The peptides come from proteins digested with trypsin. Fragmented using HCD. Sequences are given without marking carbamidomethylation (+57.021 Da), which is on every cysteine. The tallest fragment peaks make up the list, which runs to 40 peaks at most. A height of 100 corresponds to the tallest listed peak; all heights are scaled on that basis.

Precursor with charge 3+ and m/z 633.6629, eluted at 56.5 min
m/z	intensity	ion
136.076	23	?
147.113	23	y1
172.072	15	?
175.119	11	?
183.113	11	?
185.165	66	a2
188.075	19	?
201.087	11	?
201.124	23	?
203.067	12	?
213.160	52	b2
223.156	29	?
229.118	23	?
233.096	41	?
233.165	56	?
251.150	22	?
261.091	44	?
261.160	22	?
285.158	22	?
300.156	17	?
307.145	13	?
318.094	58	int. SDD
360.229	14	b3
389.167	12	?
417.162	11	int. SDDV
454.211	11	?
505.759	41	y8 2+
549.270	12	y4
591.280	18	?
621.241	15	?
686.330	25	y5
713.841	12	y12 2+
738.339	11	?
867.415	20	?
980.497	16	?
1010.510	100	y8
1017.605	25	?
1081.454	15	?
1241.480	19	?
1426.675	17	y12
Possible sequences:
1. VLFISDDVPNIHECLK (90%)
Elemental formula: C85H135N21O26S
Calculated mass: 1897.9608 Da
Share of listed intensity explained: 43%
Measured neutral mass: 1897.967 Da
Stretches of unproven order: V1-L2, S5-V8, P9-I11, E13-L15